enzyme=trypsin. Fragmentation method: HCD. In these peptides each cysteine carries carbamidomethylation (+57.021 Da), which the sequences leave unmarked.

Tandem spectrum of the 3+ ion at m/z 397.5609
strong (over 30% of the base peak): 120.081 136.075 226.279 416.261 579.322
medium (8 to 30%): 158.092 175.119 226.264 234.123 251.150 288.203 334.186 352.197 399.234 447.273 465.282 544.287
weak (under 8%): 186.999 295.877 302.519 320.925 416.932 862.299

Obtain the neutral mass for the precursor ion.
(m/z − 1.00728) × 3 = 1189.661 Da.

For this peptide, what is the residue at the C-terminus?
Arginine [R].

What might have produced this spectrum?
LHTIFYQIR
Certainty: 99%

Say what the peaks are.
immonium F (120.081), immonium Y (136.075), y3 (416.261), y4 (579.322), y1 (175.119), b3 (352.197), b2 (251.150), y3-NH3 (399.234), y2 (288.203), b3-H2O (334.186), b4-H2O (447.273), b4 (465.282), y1-NH3 (158.092)

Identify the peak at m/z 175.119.
You are looking at y1 at m/z 175.119, which corresponds to the last residue (R), charge 1+.

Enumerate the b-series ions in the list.
b2, b3 and b4.